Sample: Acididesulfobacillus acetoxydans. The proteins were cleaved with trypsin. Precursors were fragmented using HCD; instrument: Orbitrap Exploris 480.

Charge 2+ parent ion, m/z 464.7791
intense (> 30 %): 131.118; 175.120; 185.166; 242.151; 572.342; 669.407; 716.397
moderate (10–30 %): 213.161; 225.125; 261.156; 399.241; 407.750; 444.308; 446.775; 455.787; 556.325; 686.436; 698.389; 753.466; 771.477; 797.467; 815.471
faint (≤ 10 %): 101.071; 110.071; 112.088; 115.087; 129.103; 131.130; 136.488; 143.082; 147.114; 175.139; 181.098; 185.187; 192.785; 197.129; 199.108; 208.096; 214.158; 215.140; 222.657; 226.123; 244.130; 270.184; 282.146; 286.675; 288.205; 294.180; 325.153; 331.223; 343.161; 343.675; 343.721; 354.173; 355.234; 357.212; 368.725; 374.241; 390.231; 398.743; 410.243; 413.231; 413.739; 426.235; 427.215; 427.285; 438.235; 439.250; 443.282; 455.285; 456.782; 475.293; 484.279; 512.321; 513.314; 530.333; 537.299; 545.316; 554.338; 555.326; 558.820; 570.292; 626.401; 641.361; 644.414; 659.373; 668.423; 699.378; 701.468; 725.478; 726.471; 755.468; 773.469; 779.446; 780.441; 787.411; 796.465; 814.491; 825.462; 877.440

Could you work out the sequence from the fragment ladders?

Precursor: m/z 464.7791; charge: 2+; neutral mass: 927.544 Da.

The y ions, taken from the C-terminus, build up from water plus a proton (19.018):
y1 147.114: +128.096 = K
y2 261.156: +114.042 = N
y3 374.241: +113.085 = L/I
y4 475.293: +101.052 = T
y5 572.342: +97.049 = P
y6 659.373: +87.031 = S
y7 716.397: +57.024 = G
y8 815.471: +99.074 = V
Gap from the last y ion to MH+: 113.08 = L/I

b ions read from the N-terminal end; the starting point is a proton (1.007):
b2 213.161: +212.154 = a gap that may be L/I + V (this step gives no order)
b3 270.184: +57.023 = G
b4 357.212: +87.028 = S

The peptide matched here is LVGSPTINK; its mass is calculated as 927.539 Da. The mass differences alone cannot distinguish L from I.

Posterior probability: 0.99
Assignments: 147.114 y1 | 261.156 y2 | 374.241 y3 | 475.293 y4 | 572.342 y5 | 286.675 y5++ | 659.373 y6 | 716.397 y7 | 815.471 y8 | 213.161 b2 | 270.184 b3 | 357.212 b4 | 129.103 y1-H2O | 244.130 y2-NH3 | 554.338 y5-H2O | 641.361 y6-H2O | 698.389 y7-H2O | 699.378 y7-NH3 | 537.299 b6-H2O | 185.166 a2 | 343.161 GSPT internal | 426.235 PTIN internal